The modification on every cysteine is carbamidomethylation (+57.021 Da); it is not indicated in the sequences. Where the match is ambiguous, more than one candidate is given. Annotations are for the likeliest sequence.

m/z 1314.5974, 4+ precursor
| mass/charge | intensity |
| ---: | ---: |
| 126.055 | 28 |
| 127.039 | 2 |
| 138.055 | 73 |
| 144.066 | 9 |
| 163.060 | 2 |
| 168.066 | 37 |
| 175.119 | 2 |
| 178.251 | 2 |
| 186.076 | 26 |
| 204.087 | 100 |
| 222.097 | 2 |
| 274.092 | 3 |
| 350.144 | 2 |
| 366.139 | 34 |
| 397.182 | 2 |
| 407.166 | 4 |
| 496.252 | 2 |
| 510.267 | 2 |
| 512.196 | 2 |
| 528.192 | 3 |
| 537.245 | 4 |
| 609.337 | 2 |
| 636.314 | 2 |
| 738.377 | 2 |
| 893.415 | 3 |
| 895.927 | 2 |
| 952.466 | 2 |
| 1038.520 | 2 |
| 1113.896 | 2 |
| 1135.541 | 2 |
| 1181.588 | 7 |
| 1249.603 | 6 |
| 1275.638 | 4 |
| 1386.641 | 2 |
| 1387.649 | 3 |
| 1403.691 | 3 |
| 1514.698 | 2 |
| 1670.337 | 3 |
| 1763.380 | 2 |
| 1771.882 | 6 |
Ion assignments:
175.119  y1
537.245  y5
636.314  y6
893.415  y8
1135.541  y10
1386.641  y12
1514.698  y13
895.927  y15++
952.466  y16++
1038.520  y18++
496.252  b5
609.337  b6
738.377  b7
138.055  HexNAc fragment
144.066  HexNAc fragment
168.066  HexNAc-2H2O
186.076  HexNAc-H2O
204.087  HexNAc
366.139  HexHexNAc
512.196  HexHexNAcFuc
528.192  Hex2HexNAc
1113.896  Y0+++
1181.588  Y1+++
1670.337  Y0++
1771.882  Y1++
397.182  PNNA internal
510.267  PNNAL internal
1387.649  y12 M+1
First choice: VPNNALEGLENLTALYLQHNEIQEVGSSMR with an N-glycan of about 1915 Da, composition not settled, taking the precursor as the M+1 isotope peak
Reliability: fairly confident
Observed mass: 5254.360 Da

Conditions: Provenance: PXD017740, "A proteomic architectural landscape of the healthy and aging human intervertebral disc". The sample under study is from Homo sapiens. Experimental condition: material: intervertebral disc; extract: 4M guanidine hydrochloride extract, tryptic peptides; fraction: high pH reversed-phase fraction 2. Protease used: trypsin. Note that the data were acquired on Orbitrap Fusion Lumos with HCD fragmentation.